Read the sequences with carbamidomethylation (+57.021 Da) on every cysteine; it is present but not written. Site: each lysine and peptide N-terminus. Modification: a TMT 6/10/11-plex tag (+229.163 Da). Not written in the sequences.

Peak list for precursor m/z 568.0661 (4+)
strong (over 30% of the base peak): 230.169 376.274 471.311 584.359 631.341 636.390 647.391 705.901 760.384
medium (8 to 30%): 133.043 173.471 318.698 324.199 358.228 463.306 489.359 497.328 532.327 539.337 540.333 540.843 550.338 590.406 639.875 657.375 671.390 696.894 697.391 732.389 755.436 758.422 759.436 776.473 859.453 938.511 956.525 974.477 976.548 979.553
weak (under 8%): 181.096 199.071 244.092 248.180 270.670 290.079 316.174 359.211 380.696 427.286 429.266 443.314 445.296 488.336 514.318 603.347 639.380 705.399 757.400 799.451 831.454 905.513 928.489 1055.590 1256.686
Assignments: imm C(cam) = 133.04; tag ion = 230.17; internal DQ = 244.09; internal CE = 290.08; y3²⁺ = 318.70; b2 = 358.23; y1 = 376.27; internal SK-H2O = 427.29; a3 = 443.31; internal SK = 445.30; b3 = 471.31; y4²⁺ = 497.33; y5-NH3²⁺ = 532.33; y2 = 539.34; y5²⁺ = 540.84; y6²⁺ = 584.36; a4 = 603.35; b4 = 631.34; y3 = 636.39; y7-H2O²⁺ = 639.38; y7-NH3²⁺ = 639.88; y8-H2O²⁺ = 696.89; y8-NH3²⁺ = 697.39; y8²⁺ = 705.90; a5 = 732.39; y9²⁺ = 755.44; b5 = 760.38; a6 = 831.45; b6 = 859.45; b7 = 974.48
Potential peptides:
1. AGLCEVDQSSKPYK, confident
Theoretical neutral mass: 2268.2393 Da
Error: -1.7 ppm
Bond coverage: 12 of 13
From protein: Pru domain-containing protein (CTHT_0057900, G0SCN9)
Organism: Chaetomium thermophilum
Neutral mass: 2268.235 Da

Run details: Sample origin: Thermochaetoides thermophila. Experimental condition: strain: CGMCC 3.17990; material: mycelium; medium: CCM medium; time: 3 days growth; temperature: 30, 50 and 55 °C mixed in one TMT set; fraction: 5. Protease: trypsin. Acquisition details: instrument Q Exactive Plus, fragmentation HCD.